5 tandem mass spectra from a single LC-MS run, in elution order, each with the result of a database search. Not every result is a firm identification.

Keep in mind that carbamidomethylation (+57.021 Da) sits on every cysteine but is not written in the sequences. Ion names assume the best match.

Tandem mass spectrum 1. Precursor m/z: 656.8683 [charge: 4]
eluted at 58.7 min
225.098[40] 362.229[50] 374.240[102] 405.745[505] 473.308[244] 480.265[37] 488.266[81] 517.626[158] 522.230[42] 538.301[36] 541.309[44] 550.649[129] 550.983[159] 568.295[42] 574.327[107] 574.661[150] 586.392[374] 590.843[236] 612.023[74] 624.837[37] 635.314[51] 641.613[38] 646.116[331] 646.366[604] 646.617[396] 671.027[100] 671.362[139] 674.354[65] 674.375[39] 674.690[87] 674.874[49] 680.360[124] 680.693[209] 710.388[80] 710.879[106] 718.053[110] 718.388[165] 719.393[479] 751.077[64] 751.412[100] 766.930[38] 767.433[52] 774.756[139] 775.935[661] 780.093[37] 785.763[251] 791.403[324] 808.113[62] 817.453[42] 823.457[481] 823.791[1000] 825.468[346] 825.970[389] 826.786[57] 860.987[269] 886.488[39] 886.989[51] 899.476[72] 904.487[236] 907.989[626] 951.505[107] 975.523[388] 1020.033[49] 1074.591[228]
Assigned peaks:
374.240  y4
473.308  y5
586.392  y6
362.229  y7^2
405.745  y8^2
541.309  y10^2
590.843  y11^2
719.393  y13^2
775.935  y14^2
517.626  y14^3
825.468  y15^2
550.649  y15^3
860.987  y16^2
574.327  y16^3
612.023  y17^3
785.763  y21^3
823.457  y22^3
791.403  b6
904.487  b7
975.523  b8
488.266  b8^2
1074.591  b9
907.989  b15^2
951.505  b16^2
1020.033  b17^2
680.360  b17^3
718.053  b18^3
751.077  b19^3
774.756  b20^3
826.786  b22^3
710.388  y13-18^2
710.879  y13-17^2
766.930  y14-18^2
899.476  b15-17^2
225.098  SH internal
522.230  SRYD internal
550.983  y15^3 13C
574.661  y16^3 13C
680.693  b17^3 13C
718.388  b18^3 13C
751.412  b19^3 13C
767.433  y14-18^2 13C
823.791  y22^3 13C
825.970  y15^2 13C
Best hit: (carb)-ILSRYDIAVIQEVRDSHLVAVGK
Confidence: 0.55

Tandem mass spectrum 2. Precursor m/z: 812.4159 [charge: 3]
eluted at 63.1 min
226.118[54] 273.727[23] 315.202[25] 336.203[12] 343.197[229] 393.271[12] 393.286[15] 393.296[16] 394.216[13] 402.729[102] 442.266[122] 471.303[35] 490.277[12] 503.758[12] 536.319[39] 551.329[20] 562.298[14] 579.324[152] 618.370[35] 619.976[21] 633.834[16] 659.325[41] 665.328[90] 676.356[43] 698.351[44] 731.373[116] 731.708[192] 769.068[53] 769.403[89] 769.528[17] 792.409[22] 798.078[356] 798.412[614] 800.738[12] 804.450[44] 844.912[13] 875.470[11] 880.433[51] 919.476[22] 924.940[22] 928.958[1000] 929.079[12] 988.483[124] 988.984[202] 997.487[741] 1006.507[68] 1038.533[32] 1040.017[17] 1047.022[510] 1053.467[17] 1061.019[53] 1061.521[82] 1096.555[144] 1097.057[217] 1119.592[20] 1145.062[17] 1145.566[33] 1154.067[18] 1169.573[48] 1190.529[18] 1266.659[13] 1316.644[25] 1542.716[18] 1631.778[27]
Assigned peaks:
315.202  y3
471.303  y4
618.370  y5
804.450  y6
402.729  y6^2
919.476  y7
1006.507  y8
503.758  y8^2
1119.592  y9
1266.659  y10
633.834  y10^2
844.912  y14^2
880.433  y15^2
928.958  y16^2
997.487  y17^2
1047.022  y18^2
698.351  y18^3
1096.555  y19^2
731.373  y19^3
769.068  y20^3
343.197  b3
442.266  b4
579.324  b5
875.470  b9
1038.533  b10
1169.573  b11
1316.644  b12
1631.778  b15
1061.019  b18^2
1145.062  b20^2
394.216  y6-17^2
988.984  y17-17^2
226.118  b2-18
551.329  a5
336.203  VVH internal
731.708  y19^3 13C
769.403  y20^3 13C
1061.521  b18^2 13C
1097.057  y19^2 13C
1145.566  b20^2 13C
Best hit: (carb)-SIVVHPAAGYMFLSDWFRPAK
Confidence: 0.85

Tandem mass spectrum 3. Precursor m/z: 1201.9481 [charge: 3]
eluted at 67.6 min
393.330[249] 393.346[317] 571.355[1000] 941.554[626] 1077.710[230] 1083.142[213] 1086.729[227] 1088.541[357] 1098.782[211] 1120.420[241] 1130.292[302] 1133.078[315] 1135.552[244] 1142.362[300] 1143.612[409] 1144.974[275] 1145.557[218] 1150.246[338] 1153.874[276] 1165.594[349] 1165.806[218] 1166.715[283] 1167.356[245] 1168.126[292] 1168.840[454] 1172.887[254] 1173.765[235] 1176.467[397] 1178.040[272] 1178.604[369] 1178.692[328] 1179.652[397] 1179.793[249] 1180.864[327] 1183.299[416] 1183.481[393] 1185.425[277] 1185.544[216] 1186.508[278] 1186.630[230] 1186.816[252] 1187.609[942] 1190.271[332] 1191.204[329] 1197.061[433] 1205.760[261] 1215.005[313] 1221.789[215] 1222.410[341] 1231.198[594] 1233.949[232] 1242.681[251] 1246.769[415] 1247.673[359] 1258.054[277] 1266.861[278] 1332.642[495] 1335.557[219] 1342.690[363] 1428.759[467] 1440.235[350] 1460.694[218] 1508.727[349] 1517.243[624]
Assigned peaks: none made
Best hit: unidentified

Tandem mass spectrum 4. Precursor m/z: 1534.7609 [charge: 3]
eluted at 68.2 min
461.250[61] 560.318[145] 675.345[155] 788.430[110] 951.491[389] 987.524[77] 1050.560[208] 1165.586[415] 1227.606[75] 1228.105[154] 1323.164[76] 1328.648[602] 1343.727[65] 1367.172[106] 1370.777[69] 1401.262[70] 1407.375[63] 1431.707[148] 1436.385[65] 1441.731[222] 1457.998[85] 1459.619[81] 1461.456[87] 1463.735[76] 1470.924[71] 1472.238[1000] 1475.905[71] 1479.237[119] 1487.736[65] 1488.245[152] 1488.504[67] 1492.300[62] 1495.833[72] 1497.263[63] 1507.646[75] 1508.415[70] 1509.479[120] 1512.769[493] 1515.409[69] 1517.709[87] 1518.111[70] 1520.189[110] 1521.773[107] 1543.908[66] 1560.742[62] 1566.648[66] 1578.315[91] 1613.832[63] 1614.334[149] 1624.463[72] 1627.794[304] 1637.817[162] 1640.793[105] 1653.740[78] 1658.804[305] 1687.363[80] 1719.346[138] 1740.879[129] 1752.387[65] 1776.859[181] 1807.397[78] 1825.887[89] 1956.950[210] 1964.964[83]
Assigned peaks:
461.250  y3
560.318  y4
675.345  y5
788.430  y6
951.491  y7
1050.560  y8
1165.586  y9
1328.648  y10
1441.731  y11
1512.769  y12
1627.794  y13
1740.879  y14
1956.950  y16
1227.606  y21^2
1367.172  y24^2
1472.238  y26^2
1521.773  y27^2
1578.315  y28^2
1613.832  y29^2
1687.363  y30^2
1407.375  y37^3
1436.385  y38^3
1658.804  b14
1323.164  b24^2
1487.736  b27^2
1825.887  b33^2
1463.735  y26-17^2
1807.397  y32-17^2
1640.793  b14-18
1479.237  b27-17^2
1228.105  y21^2 13C
1488.245  b27^2 13C
1614.334  y29^2 13C
Best hit: FFSPYTEVQEFAIVPLHAAPTEAVSEIDALYDVYLDVWQK with an M+1 precursor
Confidence: 0.60
Other candidates: FFSPYTEVQ(deam)EFAIVPLHAAPTEAVSEIDALYDVYLDVWQK 0.40
A deamidated peptide is hard to tell from a heavier isotope of the unmodified one.

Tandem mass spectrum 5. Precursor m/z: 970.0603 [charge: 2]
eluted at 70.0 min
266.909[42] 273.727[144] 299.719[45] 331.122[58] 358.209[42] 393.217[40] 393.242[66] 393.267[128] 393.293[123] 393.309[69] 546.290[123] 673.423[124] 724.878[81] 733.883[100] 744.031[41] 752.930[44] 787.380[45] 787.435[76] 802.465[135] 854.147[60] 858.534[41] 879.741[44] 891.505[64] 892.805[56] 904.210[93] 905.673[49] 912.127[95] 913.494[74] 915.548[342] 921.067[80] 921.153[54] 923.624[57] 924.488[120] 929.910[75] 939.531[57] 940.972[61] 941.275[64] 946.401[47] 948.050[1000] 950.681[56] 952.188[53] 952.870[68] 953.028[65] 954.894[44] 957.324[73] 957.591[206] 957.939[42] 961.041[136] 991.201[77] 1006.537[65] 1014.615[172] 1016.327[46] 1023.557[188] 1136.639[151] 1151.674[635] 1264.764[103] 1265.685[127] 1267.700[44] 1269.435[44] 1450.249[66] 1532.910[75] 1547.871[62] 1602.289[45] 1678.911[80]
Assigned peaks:
673.423  y6
915.548  y8
1014.615  y9
924.488  b8
1023.557  b9
1265.685  b11
1006.537  b9-17
961.041  parent-17^2
Best hit: SISHTLREVELKIVGEK with an M+1 precursor
Confidence: 0.25
Other candidates: SISHTLREVLEKIVGEK with an M+1 precursor 0.25
The order of two neighbouring residues is in doubt.

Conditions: The sample under study is from Mus musculus. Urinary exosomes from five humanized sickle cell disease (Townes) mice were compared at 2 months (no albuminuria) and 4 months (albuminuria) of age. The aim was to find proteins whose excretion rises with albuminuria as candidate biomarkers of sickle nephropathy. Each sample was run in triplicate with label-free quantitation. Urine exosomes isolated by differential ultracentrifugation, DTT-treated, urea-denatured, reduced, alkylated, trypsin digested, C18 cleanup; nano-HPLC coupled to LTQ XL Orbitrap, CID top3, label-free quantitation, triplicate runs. Sample conditions: genotype: humanized sickle cell disease (Townes); material: urinary exosomes. Proteolytic enzyme: trypsin. MS2 fragmentation method: CID.